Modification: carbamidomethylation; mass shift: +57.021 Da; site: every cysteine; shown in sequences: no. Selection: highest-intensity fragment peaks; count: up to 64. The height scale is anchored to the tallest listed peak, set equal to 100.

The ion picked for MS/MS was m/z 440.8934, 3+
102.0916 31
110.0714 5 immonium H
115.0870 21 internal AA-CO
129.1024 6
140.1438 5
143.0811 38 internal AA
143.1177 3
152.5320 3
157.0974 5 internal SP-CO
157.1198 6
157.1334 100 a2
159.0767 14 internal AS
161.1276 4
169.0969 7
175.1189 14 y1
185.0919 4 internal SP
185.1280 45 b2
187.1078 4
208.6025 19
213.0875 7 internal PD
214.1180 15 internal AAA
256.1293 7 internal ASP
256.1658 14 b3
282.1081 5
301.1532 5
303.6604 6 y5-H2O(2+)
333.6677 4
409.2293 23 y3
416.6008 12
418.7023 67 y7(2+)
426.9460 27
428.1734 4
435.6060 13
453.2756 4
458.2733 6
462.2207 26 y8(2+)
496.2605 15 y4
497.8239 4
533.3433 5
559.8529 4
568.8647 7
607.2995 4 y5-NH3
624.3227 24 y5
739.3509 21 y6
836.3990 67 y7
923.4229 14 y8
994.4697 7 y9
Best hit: ALAAASPDQSPHR (0.99)
PTMs: none
Molecular formula: C55H89N19O19
Calculated mass: 1319.6582 Da
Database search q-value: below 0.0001
Observed mass: 1319.658 Da
Order not shown by the fragments: A1-L2, P11-H12

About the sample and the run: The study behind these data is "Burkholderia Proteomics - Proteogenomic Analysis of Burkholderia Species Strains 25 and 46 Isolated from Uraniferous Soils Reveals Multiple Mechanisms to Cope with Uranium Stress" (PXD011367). The sample originates from Burkholderia sp. H5.7(2011). Sample conditions: strain: SRS-46; genome: SAMN08567954; material: cells; treatment: uranyl nitrate; dose: 1000 µM uranium; time: 1 day; medium: 4 M medium with 0.04% yeast extract. Enzyme: trypsin. Acquisition was done on Q Exactive.